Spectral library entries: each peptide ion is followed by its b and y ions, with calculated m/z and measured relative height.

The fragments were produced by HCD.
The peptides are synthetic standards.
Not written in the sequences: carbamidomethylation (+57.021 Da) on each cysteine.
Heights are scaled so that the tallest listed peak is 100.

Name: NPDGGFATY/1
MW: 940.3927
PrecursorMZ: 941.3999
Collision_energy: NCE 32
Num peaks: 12
182.081 16 y1
212.103 72 b2
283.129 47 y2
327.130 100 b3
354.166 5 y3
384.151 25 b4
441.173 73 b5
588.241 71 b6
615.277 2 y6
659.278 50 b7
760.326 12 b8
827.357 28 y8

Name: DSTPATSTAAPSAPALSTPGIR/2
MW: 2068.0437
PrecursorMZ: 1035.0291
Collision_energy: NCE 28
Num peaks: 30
175.119 3 y1
203.066 1 b2
304.114 1 b3
345.224 1 y3
401.167 1 b4
442.277 12 y4
472.204 4 b5
543.325 4 y5
573.251 5 b6
583.830 3 y12²⁺
619.349 1 y13²⁺
630.357 7 y6
660.284 2 b7
743.441 2 y7
761.331 2 b8
799.431 1 y17²⁺
832.368 5 b9
883.476 18 y19²⁺
903.405 10 b10
911.531 25 y9
934.000 1 y20²⁺
982.568 4 y10
1000.458 1 b11
1069.600 3 y11
1158.527 1 b13
1166.653 100 y12
1237.690 26 y13
1308.727 10 y14
1409.775 3 y15
1496.807 1 y16

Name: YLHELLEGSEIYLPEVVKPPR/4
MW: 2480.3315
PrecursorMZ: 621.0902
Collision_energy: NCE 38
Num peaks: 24
175.119 12 y1
249.163 33 y4²⁺
277.155 17 b2
348.232 3 y6²⁺
369.224 28 y3
412.753 4 y7²⁺
414.214 10 b3
461.279 100 y8²⁺
497.319 18 y4
517.821 14 y9²⁺
543.256 19 b4
596.388 16 y5
599.353 10 y10²⁺
655.895 5 y11²⁺
656.340 22 b5
695.456 17 y6
769.424 11 b6
824.499 8 y7
898.467 5 b7
921.552 58 y8
955.488 4 b8
1034.636 8 y9
1042.520 4 b9
1197.699 5 y10

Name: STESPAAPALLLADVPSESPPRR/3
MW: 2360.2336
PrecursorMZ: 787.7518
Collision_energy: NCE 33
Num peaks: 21
175.119 16 y1
189.087 25 b2
318.130 9 b3
405.162 8 b4
463.246 5 y8²⁺
512.780 22 y9²⁺
525.326 4 y4
612.358 8 y5
662.354 9 y12²⁺
718.896 11 y13²⁺
775.438 5 y14²⁺
810.957 7 y15²⁺
859.483 100 y16²⁺
895.002 20 y17²⁺
925.463 12 b10
925.485 12 y8
930.521 24 y18²⁺
979.047 97 y19²⁺
1022.563 34 y20²⁺
1024.553 25 y9
1087.084 15 y21²⁺

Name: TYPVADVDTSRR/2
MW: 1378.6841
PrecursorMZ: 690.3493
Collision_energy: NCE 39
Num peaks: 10
175.119 83 y1
265.118 27 b2
367.201 40 y6²⁺
509.767 9 y9²⁺
519.300 29 y4
558.294 100 y10²⁺
634.327 10 y5
639.826 9 y11²⁺
733.395 18 y6
919.459 11 y8

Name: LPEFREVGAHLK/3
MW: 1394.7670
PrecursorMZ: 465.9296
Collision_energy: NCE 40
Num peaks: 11
147.113 100 y1
211.144 19 b2
260.197 62 y2
322.182 8 b5²⁺
397.256 12 y3
464.748 6 b8²⁺
525.314 16 y5
528.801 58 y9²⁺
593.322 71 y10²⁺
624.383 7 y6
641.849 54 y11²⁺

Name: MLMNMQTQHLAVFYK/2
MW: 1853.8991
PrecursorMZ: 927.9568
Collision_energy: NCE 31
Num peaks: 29
147.113 41 y1
245.132 100 b2
310.176 90 y2
376.172 20 b3
457.245 84 y3
490.215 29 b4
556.313 30 y4
558.243 5 b9²⁺
614.785 6 b10²⁺
621.256 18 b5
627.350 38 y5
650.304 6 b11²⁺
683.353 12 y11²⁺
699.838 7 b12²⁺
805.895 35 y13²⁺
862.437 11 y14²⁺
877.493 33 y7
1005.552 18 y8
1106.599 49 y9
1115.479 14 b9
1228.563 15 b10
1234.658 33 y10
1299.601 26 b11
1365.698 19 y11
1398.669 30 b12
1479.741 21 y12
1545.737 10 b13
1610.782 10 y13
1708.801 6 b14

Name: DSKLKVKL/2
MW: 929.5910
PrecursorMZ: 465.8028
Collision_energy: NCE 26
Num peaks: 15
132.102 10 y1
203.066 5 b2
260.197 20 y2
331.161 5 b3
359.265 8 y3
364.773 26 y6²⁺
400.255 89 b7²⁺
408.289 100 y7²⁺
444.245 11 b4
487.360 16 y4
572.340 7 b5
600.444 33 y5
671.409 23 b6
728.539 10 y6
799.504 6 b7

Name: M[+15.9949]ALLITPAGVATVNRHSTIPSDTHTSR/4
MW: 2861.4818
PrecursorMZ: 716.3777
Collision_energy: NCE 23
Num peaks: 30
175.119 4 y1
219.080 46 b2
332.164 75 b3
445.248 32 b4
450.712 19 y8²⁺
558.332 14 b5
601.305 7 y5
617.337 5 b18³⁺
627.317 3 y17³⁺
655.031 6 b19³⁺
659.380 7 b6
669.823 2 y12²⁺
679.347 6 y19³⁺
735.377 100 y21³⁺
769.060 96 y22³⁺
804.896 2 y14²⁺
806.754 54 y23³⁺
844.449 58 y24³⁺
854.430 6 y15²⁺
882.144 27 y25³⁺
900.417 35 y8
904.954 10 y16²⁺
940.472 18 y17²⁺
982.043 5 b19²⁺
990.006 3 y18²⁺
1018.517 9 y19²⁺
1102.562 26 y21²⁺
1114.549 2 y10
1153.086 8 y22²⁺
1201.581 3 y11

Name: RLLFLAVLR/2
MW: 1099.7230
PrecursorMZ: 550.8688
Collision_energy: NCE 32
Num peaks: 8
175.119 100 y1
288.203 15 y2
714.466 16 b6
718.461 14 y6
813.535 26 b7
831.545 15 y7
926.619 39 b8
944.629 28 y8

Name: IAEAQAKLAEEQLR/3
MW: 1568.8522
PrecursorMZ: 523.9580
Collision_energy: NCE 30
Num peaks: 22
175.119 7 y1
185.128 28 b2
288.203 3 y2
314.171 5 b3
373.196 1 y6²⁺
385.208 2 b4
416.262 6 y3
429.738 1 y7²⁺
493.785 7 y8²⁺
529.304 8 y9²⁺
545.304 11 y4
593.333 8 y10²⁺
628.852 35 y11²⁺
674.347 13 y5
693.373 72 y12²⁺
712.399 6 b7
728.891 100 y13²⁺
745.384 27 y6
858.468 25 y7
986.563 10 y8
1057.600 9 y9
1185.659 1 y10

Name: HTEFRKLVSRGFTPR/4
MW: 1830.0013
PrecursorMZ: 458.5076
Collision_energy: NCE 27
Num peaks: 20
175.119 4 y1
239.114 7 b2
272.172 1 y2
336.167 5 b5²⁺
368.156 7 b3
373.219 1 y3
410.725 1 y7²⁺
418.907 5 b10³⁺
437.914 1 b11³⁺
439.602 1 y11³⁺
460.259 4 y8²⁺
488.625 60 y12³⁺
516.801 4 y9²⁺
520.288 1 y4
520.620 3 b13³⁺
531.639 25 y13³⁺
552.970 3 b14³⁺
565.321 100 y14³⁺
577.309 4 y5
580.849 7 y10²⁺